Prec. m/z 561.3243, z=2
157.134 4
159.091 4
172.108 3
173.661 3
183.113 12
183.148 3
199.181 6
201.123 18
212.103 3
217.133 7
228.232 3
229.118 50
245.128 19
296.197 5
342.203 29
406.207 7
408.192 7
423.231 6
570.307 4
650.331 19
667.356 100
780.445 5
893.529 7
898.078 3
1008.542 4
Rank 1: LDLLPFYAR[Methyl]
Chance of being right: 90%
Modified residues: methylation on R9
Chemical formula: C55H84N12O13
Calculated mass: 1120.6281 Da
Precursor error: +5.3 ppm
Share of listed intensity explained: 86%
Cleavages seen: 6 of 8
Species: Mus musculus
Measured neutral mass: 1120.634 Da
Order not fixed by the main ion series: Y7-R9
Peak assignments: y3 = 423.23, y4 = 570.31, y5 = 667.36, y6 = 780.45, y7 = 893.53, y8 = 1008.54, b2 = 229.12, b3 = 342.20, y1-NH3 = 172.11, y3-NH3 = 406.21, y5-NH3 = 650.33, a2 = 201.12, int(PF-CO) = 217.13, int(PF) = 245.13, int(PFY) = 408.19

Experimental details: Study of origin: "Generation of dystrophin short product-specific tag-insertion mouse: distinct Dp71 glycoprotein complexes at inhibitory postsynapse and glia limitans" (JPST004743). Sampled organism(s): Mus musculus. Cleavage enzyme: trypsin. Spectra from Q Exactive, fragmentation method HCD.